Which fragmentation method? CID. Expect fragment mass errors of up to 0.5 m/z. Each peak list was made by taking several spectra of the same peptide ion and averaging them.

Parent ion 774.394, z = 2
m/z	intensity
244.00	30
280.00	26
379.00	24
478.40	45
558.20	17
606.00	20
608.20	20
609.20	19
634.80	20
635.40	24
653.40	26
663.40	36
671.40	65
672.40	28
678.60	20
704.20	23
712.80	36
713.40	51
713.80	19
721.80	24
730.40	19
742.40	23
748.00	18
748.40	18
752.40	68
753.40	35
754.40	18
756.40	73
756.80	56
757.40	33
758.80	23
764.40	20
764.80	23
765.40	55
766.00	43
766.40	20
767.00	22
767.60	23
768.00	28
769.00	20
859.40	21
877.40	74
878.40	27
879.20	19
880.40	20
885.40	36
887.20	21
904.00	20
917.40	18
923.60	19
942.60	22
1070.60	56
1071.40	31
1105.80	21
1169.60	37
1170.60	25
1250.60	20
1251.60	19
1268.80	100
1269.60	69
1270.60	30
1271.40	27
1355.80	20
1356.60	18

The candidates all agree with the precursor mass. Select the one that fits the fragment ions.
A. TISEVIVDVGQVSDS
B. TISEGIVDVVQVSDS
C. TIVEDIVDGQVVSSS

Answer C: TIVEDIVDGQVVSSS. For the b and y ions, the match counts are 1 for A, 1 for B and 15 for C.

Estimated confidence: almost certain, 99%
Fragment matches:
y3	280.00
y4	379.00
y5	478.40
b5	558.20
b6-18	653.40
y7	663.40
b6	671.40
b6 13C	672.40
b7-18	752.40
b7-18 13C	753.40
prec-18^2+	765.40
y9-18	859.40
y9	877.40
y9 13C	878.40
b8	885.40
b9	942.60
b10	1070.60
b10 13C	1071.40
y11	1105.80
b11	1169.60
b11 13C	1170.60
b12-18	1250.60
b12-18 13C	1251.60
b12	1268.80
b13	1355.80